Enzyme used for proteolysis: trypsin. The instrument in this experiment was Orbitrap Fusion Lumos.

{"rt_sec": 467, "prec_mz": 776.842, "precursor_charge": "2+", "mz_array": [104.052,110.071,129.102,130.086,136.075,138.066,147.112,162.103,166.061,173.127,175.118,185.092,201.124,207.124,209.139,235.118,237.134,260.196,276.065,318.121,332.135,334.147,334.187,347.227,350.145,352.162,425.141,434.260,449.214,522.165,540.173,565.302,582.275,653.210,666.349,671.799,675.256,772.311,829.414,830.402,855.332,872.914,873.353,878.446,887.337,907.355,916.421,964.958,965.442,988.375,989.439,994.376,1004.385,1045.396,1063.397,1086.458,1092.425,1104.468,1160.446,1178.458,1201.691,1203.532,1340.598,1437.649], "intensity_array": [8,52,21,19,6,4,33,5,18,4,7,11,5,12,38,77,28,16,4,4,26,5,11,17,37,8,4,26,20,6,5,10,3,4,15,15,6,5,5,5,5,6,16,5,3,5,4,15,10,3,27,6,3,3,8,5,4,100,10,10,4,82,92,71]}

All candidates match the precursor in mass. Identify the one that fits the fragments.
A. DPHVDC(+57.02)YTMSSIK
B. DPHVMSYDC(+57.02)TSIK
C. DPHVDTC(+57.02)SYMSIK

Answer: A, DPHVDC(+57.02)YTMSSIK.

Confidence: almost certain
Annotated peaks: 104.052 is immonium M; 110.071 is immonium H; 129.102 is y1-18; 130.086 is y1-17; 136.075 is immonium Y; 147.112 is y1; 173.127 is internal SI-28; 185.092 is a2; 201.124 is internal SI; 207.124 is internal PH-28; 209.139 is internal HV-28; 235.118 is internal PH; 237.134 is internal HV; 260.196 is y2; 276.065 is internal DC(+57.02); 332.135 is b3-18; 334.187 is internal PHV; 347.227 is y3; 350.145 is b3; 352.162 is internal HVD; 434.260 is y4; 449.214 is b4; 540.173 is internal DC(+57.02)YT; 565.302 is y5; 666.349 is y6; 772.311 is internal PHVDC(+57.02)Y; 829.414 is y7; 887.337 is b7; 988.375 is b8; 989.439 is y8; 1086.458 is y9-18; 1104.468 is y9; 1203.532 is y10; 1340.598 is y11; 1437.649 is y12